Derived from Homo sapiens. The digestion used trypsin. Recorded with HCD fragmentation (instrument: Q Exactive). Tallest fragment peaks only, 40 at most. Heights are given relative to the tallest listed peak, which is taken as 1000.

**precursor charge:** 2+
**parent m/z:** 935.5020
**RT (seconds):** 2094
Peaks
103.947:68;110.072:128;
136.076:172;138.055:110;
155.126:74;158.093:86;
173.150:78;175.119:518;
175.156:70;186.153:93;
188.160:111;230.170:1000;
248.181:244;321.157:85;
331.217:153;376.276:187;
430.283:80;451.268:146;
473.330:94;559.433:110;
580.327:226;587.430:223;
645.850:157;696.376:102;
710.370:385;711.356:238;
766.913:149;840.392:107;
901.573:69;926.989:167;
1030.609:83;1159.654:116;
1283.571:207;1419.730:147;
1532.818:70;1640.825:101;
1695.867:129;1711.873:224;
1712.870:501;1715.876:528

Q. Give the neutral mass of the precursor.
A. 1868.989 Da, from (m/z − 1.00728) × 2.

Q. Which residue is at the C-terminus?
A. Arginine, written R.

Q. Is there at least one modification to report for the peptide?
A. Yes. Modification(s): a TMT 6/10/11-plex tag on the N-terminus and a TMT 6/10/11-plex tag on K1.

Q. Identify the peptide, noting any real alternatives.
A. (+229.16)-K(+229.16)WQEEMELYR
Probability correct: 99%
Alternatives: none

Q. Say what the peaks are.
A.
  175.119 y_1
  451.268 y_3
  711.356 y_5
  840.392 y_6
  1283.571 y_9
  587.430 b_1
  901.573 b_3
  1030.609 b_4
  1159.654 b_5
  580.327 b_5²⁺
  645.850 b_6²⁺
  1419.730 b_7
  710.370 b_7²⁺
  1532.818 b_8
  766.913 b_8²⁺
  1695.867 b_9
  158.093 y_1-NH3
  321.157 y_2-NH3
  559.433 a_1
  926.989 precursor-NH3²⁺
  136.076 imm. Y
  230.170 intact tag

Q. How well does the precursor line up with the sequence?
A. Calculated m/z: 935.5003; error: +1.8 ppm.

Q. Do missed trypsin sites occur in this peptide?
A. 1 found, after K1.

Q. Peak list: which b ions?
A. b1, b3, b4, b5, b6, b7, b8 and b9.